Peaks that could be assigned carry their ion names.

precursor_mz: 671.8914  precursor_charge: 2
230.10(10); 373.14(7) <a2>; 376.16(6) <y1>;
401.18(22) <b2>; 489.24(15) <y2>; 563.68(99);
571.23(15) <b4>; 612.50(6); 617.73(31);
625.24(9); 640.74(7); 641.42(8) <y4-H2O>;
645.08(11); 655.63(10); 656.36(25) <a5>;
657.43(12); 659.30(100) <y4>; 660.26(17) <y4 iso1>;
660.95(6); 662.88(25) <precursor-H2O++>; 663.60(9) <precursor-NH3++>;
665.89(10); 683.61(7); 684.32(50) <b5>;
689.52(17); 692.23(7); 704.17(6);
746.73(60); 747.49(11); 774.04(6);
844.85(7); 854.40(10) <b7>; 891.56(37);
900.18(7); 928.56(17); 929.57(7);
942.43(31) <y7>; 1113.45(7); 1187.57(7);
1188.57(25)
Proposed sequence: [+229.1629]-GNP[+15.9949]GLP[+15.9949]GP[+15.9949]K[+229.1629]
Estimated confidence: leaning
Also possible: n/a

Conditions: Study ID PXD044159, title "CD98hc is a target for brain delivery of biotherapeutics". The sample was obtained from Homo sapiens. Proteolytic enzyme: trypsin. The measurements used Orbitrap Fusion as the mass spectrometer and CID for fragmentation. Fragments were measured at unit resolution, so match them within 0.5 m/z.